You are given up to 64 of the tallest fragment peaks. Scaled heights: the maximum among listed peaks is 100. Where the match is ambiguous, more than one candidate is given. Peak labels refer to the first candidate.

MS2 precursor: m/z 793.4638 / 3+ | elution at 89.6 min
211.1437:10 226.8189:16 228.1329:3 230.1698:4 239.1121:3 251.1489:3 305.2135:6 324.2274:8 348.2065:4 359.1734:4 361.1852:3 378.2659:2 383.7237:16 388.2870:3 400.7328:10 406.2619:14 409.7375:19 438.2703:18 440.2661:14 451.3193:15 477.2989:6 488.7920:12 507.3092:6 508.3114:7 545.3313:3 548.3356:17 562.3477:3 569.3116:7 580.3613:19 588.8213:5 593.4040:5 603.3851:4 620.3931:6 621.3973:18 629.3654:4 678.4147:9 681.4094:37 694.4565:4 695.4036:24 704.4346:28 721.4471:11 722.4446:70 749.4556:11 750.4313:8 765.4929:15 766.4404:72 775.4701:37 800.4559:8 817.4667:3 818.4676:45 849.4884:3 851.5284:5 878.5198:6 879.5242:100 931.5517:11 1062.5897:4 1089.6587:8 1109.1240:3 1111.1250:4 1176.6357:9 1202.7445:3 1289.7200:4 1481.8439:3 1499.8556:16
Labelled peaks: y1 +K[+304.2071] = 451.3193 | y2 +E = 580.3613 | y3 +T = 681.4094 | y4 +H = 818.4676 | y4^2 = 409.7375 | y5 +I = 931.5517 | y6 +M = 1062.5897 | y7 +N = 1176.6357 | y7^2 = 588.8213 | y8 +I = 1289.7200 | y10 +PI = 1499.8556 | y10^2 = 750.4313 | b1 +[+304.2071]-T = 406.2619 | b2 +A = 477.2989 | b3 +A = 548.3356 | b4 +F = 695.4036 | b5 +A = 766.4404 | b6 +I = 879.5242 | b8 +PI = 1089.6587 | b9 +I = 1202.7445 | b13^2 = 849.4884 | y2-18 = 562.3477 | y4-18 = 800.4559 | y4-18^2 = 400.7328 | y10-18 = 1481.8439 | a1 = 378.2659 | a6 = 851.5284 | internal-IP = 211.1437 | internal-IN = 228.1329 | internal-HT = 239.1121 | internal-IH = 251.1489 | internal-IPI = 324.2274 | internal-INM = 359.1734 | internal-AAFA = 361.1852 | internal-PIIN = 438.2703 | internal-PIINM = 569.3116 | whole tag = 305.2135
Best match: [+304.2071]-TAAFAIPIINMIHTEK[+304.2071]
Match probability: 99%
Modified residues: a TMTpro tag on the N-terminus and a TMTpro tag on K16
Molecular formula: C97[13C]14H182N22[15N]4O28S
Monoisotopic mass: 2377.3689 Da
Precursor error: +0.3 ppm
Bonds covered: 14 of 15
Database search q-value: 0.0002
From protein: Putative ATP-dependent RNA helicase (rhlE, Q6MQX8)
Order not fixed by the main ion series: P7-I8

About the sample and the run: Sample origin: Bdellovibrio bacteriovorus HD100. The proteins had been digested by trypsin. Data acquired on Orbitrap Fusion Lumos.